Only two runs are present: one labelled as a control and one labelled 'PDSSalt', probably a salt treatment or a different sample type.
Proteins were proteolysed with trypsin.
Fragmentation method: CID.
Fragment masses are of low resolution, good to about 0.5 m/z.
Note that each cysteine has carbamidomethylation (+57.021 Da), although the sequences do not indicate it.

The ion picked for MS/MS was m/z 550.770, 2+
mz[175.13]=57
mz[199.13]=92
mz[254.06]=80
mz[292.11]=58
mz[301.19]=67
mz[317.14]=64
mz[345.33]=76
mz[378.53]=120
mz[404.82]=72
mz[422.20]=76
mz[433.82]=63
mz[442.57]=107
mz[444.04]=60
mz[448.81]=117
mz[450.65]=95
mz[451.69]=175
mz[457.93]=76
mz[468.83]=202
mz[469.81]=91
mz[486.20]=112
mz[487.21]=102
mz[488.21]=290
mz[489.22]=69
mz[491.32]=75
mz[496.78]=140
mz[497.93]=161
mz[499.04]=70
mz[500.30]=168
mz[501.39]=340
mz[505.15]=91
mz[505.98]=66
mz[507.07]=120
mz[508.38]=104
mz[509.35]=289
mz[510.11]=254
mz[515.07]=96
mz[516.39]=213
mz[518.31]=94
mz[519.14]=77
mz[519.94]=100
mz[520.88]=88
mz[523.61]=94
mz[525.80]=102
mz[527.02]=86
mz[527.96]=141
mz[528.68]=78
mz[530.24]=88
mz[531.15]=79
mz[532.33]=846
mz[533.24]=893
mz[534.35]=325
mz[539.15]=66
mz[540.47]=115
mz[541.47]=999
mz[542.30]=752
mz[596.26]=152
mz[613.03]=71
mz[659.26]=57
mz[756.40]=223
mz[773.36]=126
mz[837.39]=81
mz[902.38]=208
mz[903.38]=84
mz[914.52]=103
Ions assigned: 175.13 is y1, 488.21 is y4, 659.26 is y6, 773.36 is y7, 902.38 is y8, 451.69 is y8++, 501.39 is y9++, 199.13 is b2, 756.40 is y7-NH3, 596.26 is b6-NH3, 541.47 is parent-H2O++, 489.22 is y4 iso1, 903.38 is y8 iso1
Rank 1: VVENGNPSER
P(correct): 99%
PTMs: none
Calculated monoisotopic mass: 1099.5258 Da
Bond coverage: 6 of 9
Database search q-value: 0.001
Precursor neutral mass: 1099.525 Da